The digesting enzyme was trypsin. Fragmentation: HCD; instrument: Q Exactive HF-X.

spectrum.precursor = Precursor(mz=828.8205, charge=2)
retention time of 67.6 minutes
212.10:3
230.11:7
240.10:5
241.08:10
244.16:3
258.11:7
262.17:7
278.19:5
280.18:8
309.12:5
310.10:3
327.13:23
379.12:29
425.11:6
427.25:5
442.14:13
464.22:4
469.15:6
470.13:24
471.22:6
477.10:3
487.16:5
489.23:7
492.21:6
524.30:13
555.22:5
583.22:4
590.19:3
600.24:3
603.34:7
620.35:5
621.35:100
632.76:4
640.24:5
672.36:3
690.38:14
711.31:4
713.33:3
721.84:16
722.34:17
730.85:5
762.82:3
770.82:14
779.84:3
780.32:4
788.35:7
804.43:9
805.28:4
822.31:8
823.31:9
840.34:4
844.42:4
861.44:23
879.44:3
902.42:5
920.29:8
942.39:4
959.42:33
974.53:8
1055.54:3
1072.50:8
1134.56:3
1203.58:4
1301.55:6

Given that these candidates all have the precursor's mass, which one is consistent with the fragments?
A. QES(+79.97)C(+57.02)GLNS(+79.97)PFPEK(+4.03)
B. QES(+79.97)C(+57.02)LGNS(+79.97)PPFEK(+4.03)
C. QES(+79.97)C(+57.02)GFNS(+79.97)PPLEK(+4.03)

B, i.e. QES(+79.97)C(+57.02)LGNS(+79.97)PPFEK(+4.03). Number of matched b and y ions: 7 for A, 9 for B and 4 for C.

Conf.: 0.99
Fragment assignments: 230.11 [a_2], 240.10 [b_2-18], 241.08 [b_2-17], 258.11 [b_2], 262.17 [y_2-18], 280.18 [y_2], 327.13 [b_3-98], 425.11 [b_3], 427.25 [y_3], 471.22 [int(PPFE)], 487.16 [b_4-98], 524.30 [y_4], 600.24 [b_5-98], 603.34 [y_5-18], 621.35 [y_5], 690.38 [y_6-98], 779.84 [p-98^2+], 788.35 [y_6], 861.44 [y_8-98], 942.39 [y_8-17], 959.42 [y_8], 974.53 [y_9-98], 1072.50 [y_9], 1134.56 [y_10-98], 1301.55 [y_11-98]